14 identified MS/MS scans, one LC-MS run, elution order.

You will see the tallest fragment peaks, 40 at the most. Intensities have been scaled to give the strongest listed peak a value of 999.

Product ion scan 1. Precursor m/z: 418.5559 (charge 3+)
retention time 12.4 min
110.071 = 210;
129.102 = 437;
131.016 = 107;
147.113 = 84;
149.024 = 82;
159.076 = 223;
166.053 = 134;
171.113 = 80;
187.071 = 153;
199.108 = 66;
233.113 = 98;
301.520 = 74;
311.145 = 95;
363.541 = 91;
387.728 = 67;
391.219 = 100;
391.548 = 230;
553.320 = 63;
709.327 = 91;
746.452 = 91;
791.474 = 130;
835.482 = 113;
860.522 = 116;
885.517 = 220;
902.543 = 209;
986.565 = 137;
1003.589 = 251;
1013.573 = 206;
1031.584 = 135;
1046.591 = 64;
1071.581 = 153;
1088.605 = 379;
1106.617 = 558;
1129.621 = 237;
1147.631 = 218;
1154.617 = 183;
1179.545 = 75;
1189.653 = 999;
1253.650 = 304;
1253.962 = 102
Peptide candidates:
1. RRFRASKEGM[+15.9949] | 0.90
Calculated mass: 1252.6459 Da
Cleavages seen: 4 of 9
Source protein: 5'-3' exoribonuclease 2 (XRN2, Q9H0D6)
Ions assigned: y2-CH4SO = 159.08 | y1 = 166.05 | b6++ = 387.73 | b7-NH3 = 885.52 | b7 = 902.54 | a8 = 1003.59 | b8-H2O = 1013.57 | b8 = 1031.58 | b9-NH3 = 1071.58 | b9 = 1088.61 | prec = 1253.65

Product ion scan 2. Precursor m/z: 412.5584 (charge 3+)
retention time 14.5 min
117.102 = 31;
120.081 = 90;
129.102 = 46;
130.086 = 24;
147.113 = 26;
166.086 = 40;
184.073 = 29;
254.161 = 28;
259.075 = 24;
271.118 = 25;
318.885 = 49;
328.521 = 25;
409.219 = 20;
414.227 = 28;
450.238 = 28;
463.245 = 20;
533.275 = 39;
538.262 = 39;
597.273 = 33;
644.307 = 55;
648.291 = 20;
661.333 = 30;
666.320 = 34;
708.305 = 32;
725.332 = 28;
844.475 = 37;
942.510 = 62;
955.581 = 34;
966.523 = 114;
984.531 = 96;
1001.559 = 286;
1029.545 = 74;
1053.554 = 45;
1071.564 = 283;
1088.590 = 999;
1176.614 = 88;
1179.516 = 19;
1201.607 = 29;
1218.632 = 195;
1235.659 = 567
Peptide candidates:
1. RRKEQERSF | 0.90
Calculated mass: 1234.6531 Da
Cleavages seen: 4 of 8
Source protein: Nuclear pore glycoprotein p62 (NUP62, P37198)
Ions assigned: F immonium = 120.08 | y1 = 166.09 | y3 = 409.22 | b6++ = 414.23 | y4 = 538.26 | y5 = 666.32 | b7-NH3 = 966.52 | b8-NH3 = 1053.55 | prec = 1235.66

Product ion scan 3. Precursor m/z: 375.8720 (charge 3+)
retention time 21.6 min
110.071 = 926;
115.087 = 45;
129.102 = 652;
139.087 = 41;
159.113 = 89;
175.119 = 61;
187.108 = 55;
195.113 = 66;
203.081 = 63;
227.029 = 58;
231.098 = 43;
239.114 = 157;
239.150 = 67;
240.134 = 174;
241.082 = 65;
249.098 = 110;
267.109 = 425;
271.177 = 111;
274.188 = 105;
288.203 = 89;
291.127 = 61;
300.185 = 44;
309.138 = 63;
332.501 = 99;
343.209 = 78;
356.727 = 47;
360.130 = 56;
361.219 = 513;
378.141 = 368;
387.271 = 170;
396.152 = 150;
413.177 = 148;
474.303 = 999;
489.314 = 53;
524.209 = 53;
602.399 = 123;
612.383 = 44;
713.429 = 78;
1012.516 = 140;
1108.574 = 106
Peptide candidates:
1. HEEQKSVRL | 0.99
Calculated mass: 1124.5938 Da
Cleavages seen: 6 of 8
Source protein: MICOS complex subunit MIC25 (CHCHD6, Q9BRQ6)
Ions assigned: H immonium = 110.07 | internal-SV-CO = 159.11 | internal-SV = 187.11 | a2 = 239.11 | b2-H2O = 249.10 | b2 = 267.11 | y2-NH3 = 271.18 | y2 = 288.20 | internal-SVR = 343.21 | y6-H2O++ = 356.73 | b3-H2O = 378.14 | y3 = 387.27 | b3 = 396.15 | y4 = 474.30 | b4 = 524.21 | y5 = 602.40 | y6-NH3 = 713.43

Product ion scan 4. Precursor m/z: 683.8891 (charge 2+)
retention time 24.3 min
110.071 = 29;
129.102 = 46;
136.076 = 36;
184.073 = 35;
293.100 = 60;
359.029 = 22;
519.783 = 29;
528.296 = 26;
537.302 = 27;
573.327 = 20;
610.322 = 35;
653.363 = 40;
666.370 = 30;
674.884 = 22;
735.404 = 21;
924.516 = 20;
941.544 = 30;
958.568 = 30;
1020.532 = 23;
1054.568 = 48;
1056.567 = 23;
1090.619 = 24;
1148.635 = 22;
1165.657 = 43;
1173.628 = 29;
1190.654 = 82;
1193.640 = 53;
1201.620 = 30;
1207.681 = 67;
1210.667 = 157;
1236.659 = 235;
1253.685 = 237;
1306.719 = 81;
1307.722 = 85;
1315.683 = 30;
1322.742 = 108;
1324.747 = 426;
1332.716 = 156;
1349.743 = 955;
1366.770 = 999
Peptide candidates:
1. RRYRPTKNYL | 0.90
Calculated mass: 1365.7630 Da
Cleavages seen: 5 of 9
Source protein: Pre-mRNA-splicing factor SPF27 (BCAS2, O75934)
Ions assigned: Y immonium = 136.08 | b8-NH3++ = 528.30 | y4 = 537.30 | prec-H2O++ = 674.88 | y6 = 735.40 | b7-NH3 = 941.54 | b7 = 958.57 | y8 = 1054.57 | y9-NH3 = 1193.64 | y9 = 1210.67 | prec = 1366.77

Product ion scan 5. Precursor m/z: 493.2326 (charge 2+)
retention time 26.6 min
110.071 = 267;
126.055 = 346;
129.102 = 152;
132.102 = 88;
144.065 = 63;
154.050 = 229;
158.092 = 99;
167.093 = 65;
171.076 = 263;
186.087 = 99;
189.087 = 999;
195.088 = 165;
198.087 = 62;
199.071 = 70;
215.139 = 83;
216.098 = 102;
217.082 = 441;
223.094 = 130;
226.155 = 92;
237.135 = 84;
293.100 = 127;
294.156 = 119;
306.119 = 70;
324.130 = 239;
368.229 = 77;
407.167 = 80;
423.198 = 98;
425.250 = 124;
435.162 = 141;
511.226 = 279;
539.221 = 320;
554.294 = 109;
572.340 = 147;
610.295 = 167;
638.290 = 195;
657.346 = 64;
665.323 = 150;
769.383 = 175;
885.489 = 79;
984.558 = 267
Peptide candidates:
1. SESQEGHVL | 0.99
Calculated mass: 984.4512 Da
Cleavages seen: 5 of 8
Source protein: Putative transcription factor Ovo-like 1 (OVOL1, O14753)
Ions assigned: H immonium = 110.07 | y1 = 132.10 | a2 = 189.09 | b2-H2O = 199.07 | b2 = 217.08 | internal-GHV = 294.16 | internal-EGH-H2O = 306.12 | internal-EGH = 324.13 | y3 = 368.23 | internal-EGHV = 423.20 | y4 = 425.25 | y5 = 554.29 | y6-NH3 = 665.32 | y7 = 769.38

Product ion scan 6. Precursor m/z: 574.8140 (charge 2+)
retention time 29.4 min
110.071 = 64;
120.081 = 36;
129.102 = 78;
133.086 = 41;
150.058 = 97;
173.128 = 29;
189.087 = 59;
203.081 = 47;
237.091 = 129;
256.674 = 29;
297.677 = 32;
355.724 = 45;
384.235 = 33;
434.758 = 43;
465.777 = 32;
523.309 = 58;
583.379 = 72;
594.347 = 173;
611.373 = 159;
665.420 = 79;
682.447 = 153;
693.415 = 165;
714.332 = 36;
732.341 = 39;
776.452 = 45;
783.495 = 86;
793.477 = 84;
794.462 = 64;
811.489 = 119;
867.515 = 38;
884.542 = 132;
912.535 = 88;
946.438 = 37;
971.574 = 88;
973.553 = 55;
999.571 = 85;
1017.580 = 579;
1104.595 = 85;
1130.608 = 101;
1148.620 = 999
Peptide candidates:
1. RRNIAVTTSM | 0.99
Calculated mass: 1147.6132 Da
Cleavages seen: 5 of 9
Source protein: Integrin alpha-L (ITGAL, P20701)
Ions assigned: y1 = 150.06 | y2 = 237.09 | b5-NH3++ = 297.68 | b6++ = 355.72 | internal-RNI = 384.24 | b4-NH3 = 523.31 | a5 = 583.38 | b5-NH3 = 594.35 | b5 = 611.37 | b6-NH3 = 693.42 | a7 = 783.50 | b7-H2O = 793.48 | b7-NH3 = 794.46 | b7 = 811.49 | a8 = 884.54 | b8 = 912.54 | a9 = 971.57 | b9 = 999.57 | prec = 1148.62

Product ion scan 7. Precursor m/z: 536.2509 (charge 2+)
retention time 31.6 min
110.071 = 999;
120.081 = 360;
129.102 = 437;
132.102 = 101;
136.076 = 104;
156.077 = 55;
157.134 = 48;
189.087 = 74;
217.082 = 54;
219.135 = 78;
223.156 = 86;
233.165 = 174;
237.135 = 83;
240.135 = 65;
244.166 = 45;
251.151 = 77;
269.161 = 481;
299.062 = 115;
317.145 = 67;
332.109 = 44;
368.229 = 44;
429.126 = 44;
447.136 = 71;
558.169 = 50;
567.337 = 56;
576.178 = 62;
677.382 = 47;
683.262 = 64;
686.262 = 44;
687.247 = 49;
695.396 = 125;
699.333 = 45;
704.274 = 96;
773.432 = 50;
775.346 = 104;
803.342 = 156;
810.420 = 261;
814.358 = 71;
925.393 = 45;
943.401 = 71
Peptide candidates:
1. KEDSDEVHL | 0.99
Calculated mass: 1070.4880 Da
Cleavages seen: 6 of 8
Source protein: Lymphocyte-specific protein 1 (LSP1, P33241)
Ions assigned: H immonium = 110.07 | y1 = 132.10 | internal-VH = 237.14 | b2-H2O = 240.14 | y2-H2O = 251.15 | y2 = 269.16 | internal-EDS = 332.11 | y3 = 368.23 | internal-EDSD = 447.14 | b6-H2O = 686.26 | b6-NH3 = 687.25 | y6 = 699.33 | b6 = 704.27 | a7 = 775.35 | b7 = 803.34 | y7 = 814.36 | y8-H2O = 925.39 | y8 = 943.40

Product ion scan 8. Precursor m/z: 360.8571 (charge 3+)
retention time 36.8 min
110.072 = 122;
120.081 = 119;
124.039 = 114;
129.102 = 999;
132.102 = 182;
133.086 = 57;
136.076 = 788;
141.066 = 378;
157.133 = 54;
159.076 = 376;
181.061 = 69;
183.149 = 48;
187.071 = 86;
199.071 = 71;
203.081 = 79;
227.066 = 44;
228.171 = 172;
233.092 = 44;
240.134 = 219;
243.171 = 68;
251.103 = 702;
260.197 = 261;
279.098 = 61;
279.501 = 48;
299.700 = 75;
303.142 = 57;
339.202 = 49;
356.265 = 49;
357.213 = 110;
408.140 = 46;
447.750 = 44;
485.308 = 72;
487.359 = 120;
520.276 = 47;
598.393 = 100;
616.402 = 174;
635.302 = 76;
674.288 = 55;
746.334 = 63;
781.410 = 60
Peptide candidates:
1. GEDYEKVKL | 0.99
Calculated mass: 1079.5499 Da
Cleavages seen: 5 of 8
Source protein: Pre-mRNA-splicing factor SYF2 (SYF2, O95926)
Ions assigned: y1 = 132.10 | Y immonium = 136.08 | a2 = 159.08 | b2 = 187.07 | y2-NH3 = 243.17 | y2 = 260.20 | y5-H2O++ = 299.70 | internal-EKV-H2O = 339.20 | internal-KVK = 356.27 | internal-EKV = 357.21 | internal-EDY = 408.14 | y7++ = 447.75 | internal-EKVK = 485.31 | y4 = 487.36 | internal-YEKV = 520.28 | y5-H2O = 598.39 | y5 = 616.40

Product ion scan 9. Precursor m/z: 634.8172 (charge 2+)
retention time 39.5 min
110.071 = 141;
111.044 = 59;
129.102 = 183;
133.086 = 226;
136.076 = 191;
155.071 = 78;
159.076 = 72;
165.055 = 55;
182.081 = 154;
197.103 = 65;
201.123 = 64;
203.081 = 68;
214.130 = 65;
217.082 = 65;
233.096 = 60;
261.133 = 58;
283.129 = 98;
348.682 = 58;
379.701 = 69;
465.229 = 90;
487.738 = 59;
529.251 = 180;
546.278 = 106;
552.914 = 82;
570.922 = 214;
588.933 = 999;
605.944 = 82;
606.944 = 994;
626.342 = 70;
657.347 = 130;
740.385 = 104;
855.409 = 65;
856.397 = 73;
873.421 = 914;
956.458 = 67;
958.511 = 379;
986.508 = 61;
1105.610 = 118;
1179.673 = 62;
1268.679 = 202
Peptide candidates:
1. GRWEKTDLTY | 0.99
Calculated mass: 1267.6197 Da
Cleavages seen: 7 of 9
Source protein: Stromelysin-3 (MMP11, P24347)
Ions assigned: Y immonium = 136.08 | y1 = 182.08 | b2-NH3 = 197.10 | b2 = 214.13 | y2 = 283.13 | b6++ = 379.70 | b4 = 529.25 | b5 = 657.35 | y6 = 740.39 | b7-H2O = 855.41 | b7-NH3 = 856.40 | b7 = 873.42 | a8 = 958.51 | b8 = 986.51

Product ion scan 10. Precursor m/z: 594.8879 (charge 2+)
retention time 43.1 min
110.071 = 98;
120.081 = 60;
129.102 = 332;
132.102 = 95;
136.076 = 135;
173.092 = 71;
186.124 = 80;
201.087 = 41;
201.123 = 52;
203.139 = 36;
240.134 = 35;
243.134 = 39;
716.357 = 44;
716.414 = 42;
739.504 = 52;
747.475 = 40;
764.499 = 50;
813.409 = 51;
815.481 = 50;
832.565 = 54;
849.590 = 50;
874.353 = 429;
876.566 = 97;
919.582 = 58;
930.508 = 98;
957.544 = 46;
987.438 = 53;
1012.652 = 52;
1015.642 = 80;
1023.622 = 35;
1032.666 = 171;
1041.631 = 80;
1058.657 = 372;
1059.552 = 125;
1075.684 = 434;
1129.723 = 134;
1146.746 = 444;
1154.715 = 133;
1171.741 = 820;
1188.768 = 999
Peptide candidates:
1. RRAKLRLYL | 0.90
Calculated mass: 1187.7615 Da
Cleavages seen: 3 of 8
Source protein: Max dimerization protein 4 (MXD4, Q14582)
Ions assigned: y1 = 132.10 | Y immonium = 136.08 | b6-NH3 = 764.50 | y7 = 876.57 | y8-NH3 = 1015.64 | y8 = 1032.67 | prec = 1188.77

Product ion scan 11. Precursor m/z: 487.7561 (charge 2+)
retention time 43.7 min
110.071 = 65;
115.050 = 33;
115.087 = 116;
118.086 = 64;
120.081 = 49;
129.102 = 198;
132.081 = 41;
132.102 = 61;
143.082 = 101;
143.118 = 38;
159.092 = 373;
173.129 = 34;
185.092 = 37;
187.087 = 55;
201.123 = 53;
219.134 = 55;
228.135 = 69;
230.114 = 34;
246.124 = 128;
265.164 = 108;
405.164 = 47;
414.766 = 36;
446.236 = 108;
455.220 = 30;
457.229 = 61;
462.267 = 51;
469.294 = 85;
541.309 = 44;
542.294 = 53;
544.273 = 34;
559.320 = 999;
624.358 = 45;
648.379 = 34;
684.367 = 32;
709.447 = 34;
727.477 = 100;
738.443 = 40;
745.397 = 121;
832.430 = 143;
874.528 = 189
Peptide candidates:
1. AASWPSRSL | 0.99
Calculated mass: 973.4981 Da
Cleavages seen: 6 of 8
Source protein: Copper-transporting ATPase 2 (ATP7B, P35670)
Ions assigned: a2 = 115.09 | y1 = 132.10 | b2 = 143.08 | W immonium = 159.09 | internal-PS = 185.09 | y2-H2O = 201.12 | y2 = 219.13 | b3 = 230.11 | y4 = 462.27 | y5-H2O = 541.31 | y5-NH3 = 542.29 | y5 = 559.32 | y6 = 745.40 | y7 = 832.43

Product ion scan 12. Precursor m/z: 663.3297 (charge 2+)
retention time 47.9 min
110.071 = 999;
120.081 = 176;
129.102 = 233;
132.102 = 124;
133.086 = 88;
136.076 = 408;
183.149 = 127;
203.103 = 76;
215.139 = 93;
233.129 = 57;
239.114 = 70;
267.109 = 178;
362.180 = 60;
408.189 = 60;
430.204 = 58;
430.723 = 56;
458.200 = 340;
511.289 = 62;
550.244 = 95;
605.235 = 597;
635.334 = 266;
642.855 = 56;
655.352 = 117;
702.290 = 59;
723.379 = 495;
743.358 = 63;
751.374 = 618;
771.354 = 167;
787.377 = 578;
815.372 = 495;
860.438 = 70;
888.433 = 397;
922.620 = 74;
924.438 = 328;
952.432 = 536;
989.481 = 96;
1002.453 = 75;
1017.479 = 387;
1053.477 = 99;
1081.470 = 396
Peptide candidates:
1. REGDM[+15.9949]PIHELL | 0.99
Calculated mass: 1324.6445 Da
Cleavages seen: 7 of 10
Source protein: Mesoderm induction early response protein 1 (MIER1, Q8N108)
Ions assigned: H immonium = 110.07 | y1 = 132.10 | b7++ = 408.19 | a4 = 430.20 | b4 = 458.20 | y4 = 511.29 | b5 = 605.24 | b6 = 702.29 | b7-CH4SO = 751.37 | a7 = 787.38 | b7 = 815.37 | b8-CH4SO = 888.43 | a8 = 924.44 | b8 = 952.43 | b9-CH4SO = 1017.48 | a9 = 1053.48 | b9 = 1081.47

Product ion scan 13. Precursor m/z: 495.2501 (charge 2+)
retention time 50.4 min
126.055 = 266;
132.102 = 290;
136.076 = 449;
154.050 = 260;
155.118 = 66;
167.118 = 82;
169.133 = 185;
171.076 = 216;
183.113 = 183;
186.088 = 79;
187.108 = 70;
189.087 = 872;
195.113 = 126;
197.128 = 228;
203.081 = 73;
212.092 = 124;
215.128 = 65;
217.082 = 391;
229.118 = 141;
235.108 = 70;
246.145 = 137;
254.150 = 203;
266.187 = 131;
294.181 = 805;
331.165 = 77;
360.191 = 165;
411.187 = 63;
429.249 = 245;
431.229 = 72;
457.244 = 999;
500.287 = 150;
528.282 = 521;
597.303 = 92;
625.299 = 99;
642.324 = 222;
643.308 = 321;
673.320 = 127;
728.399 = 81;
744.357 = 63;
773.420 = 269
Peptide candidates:
1. SEPPVYANL | 0.99
Calculated mass: 988.4866 Da
Cleavages seen: 5 of 8
Source protein: Transcription factor Jun (JUN, P05412)
Ions assigned: y1 = 132.10 | Y immonium = 136.08 | a2 = 189.09 | b2 = 217.08 | y2-NH3 = 229.12 | y2 = 246.15 | internal-PPV = 294.18 | internal-PVY = 360.19 | b4 = 411.19 | internal-PVYA = 431.23 | internal-PPVY = 457.24 | internal-PPVYA = 528.28 | internal-PPVYAN = 642.32 | b6 = 673.32 | b7 = 744.36 | y7 = 773.42

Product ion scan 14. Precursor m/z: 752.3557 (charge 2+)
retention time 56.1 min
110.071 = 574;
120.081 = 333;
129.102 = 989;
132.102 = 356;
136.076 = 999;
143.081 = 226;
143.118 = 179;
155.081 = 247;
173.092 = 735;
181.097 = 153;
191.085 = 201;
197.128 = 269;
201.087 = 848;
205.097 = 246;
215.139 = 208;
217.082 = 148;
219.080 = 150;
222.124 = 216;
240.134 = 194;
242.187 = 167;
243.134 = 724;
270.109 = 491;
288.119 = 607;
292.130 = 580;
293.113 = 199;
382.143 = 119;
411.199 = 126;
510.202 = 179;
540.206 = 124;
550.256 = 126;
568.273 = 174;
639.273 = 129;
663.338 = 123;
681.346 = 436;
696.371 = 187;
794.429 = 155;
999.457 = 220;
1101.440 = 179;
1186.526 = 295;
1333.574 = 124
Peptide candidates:
1. AESMYQIKYEEL | 0.90
Calculated mass: 1502.6963 Da
Cleavages seen: 5 of 11
Source protein: Keratin, type II cytoskeletal 8 (KRT8, P05787)
Ions assigned: y1 = 132.10 | Y immonium = 136.08 | a2 = 173.09 | internal-SM-CO = 191.09 | b2 = 201.09 | internal-ES = 217.08 | internal-SM = 219.08 | internal-IK = 242.19 | y2-H2O = 243.13 | b3-H2O = 270.11 | b3 = 288.12 | internal-YQ = 292.13 | internal-YE = 293.11 | internal-SMY = 382.14 | internal-SMYQ = 510.20 | y5-H2O = 663.34 | y5 = 681.35 | y6 = 794.43

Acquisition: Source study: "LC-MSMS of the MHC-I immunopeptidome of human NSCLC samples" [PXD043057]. Taxon: Homo sapiens. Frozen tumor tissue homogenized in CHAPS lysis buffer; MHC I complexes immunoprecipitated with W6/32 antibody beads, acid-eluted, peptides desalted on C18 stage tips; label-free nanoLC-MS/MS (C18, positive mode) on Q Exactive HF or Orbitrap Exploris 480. Sample preparation did not include digestion with a protease.